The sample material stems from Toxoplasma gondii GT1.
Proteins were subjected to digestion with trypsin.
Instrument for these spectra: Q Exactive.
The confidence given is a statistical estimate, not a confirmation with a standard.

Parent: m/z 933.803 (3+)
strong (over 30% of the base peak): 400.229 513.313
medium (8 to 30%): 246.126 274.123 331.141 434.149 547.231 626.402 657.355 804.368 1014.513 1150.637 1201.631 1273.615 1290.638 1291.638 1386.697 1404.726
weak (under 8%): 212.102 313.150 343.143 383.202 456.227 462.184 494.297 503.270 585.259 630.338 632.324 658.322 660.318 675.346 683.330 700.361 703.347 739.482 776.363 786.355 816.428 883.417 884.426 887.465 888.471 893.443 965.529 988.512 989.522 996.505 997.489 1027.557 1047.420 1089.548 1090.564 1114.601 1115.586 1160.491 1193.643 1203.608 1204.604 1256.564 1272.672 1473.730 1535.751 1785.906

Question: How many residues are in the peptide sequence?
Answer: Residue count: 25.

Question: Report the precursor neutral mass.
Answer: By the relation M = (m/z − 1.00728) × 3, M is 2798.387 Da.

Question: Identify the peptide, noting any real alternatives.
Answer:
1) C[Carbamidomethyl]IC[Carbamidomethyl]ILGSPIPNTSNASSC[Carbamidomethyl]QIIIPQR [very high]

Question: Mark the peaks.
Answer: y3 400.229 | y4 513.313 | y5 626.402 | b3 434.149 | y10 1201.631 | b4 547.231 | y12 1386.697 | a2 246.126 | b9 1014.513 | b2 274.123 | b7 804.368 | y18-H2O^2+ 989.522 | y9 1114.601 | y11 1272.672 | int. PNTSNA 585.259 | b5 660.318 | y6 739.482 | b9-H2O 996.505 | y16 1785.906 | a5 632.324 | y16^2+ 893.443 | y3-NH3 383.202 | int. PNT 313.150 | y13 1473.730 | b8-H2O isotope 884.426 | b7-H2O 786.355 | int. PN 212.102 | y8 1027.557 | b8-H2O 883.417

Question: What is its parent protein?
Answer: Rab GDP dissociation inhibitor (TGGT1_202380, A0A125YTR7), residues 313 to 337.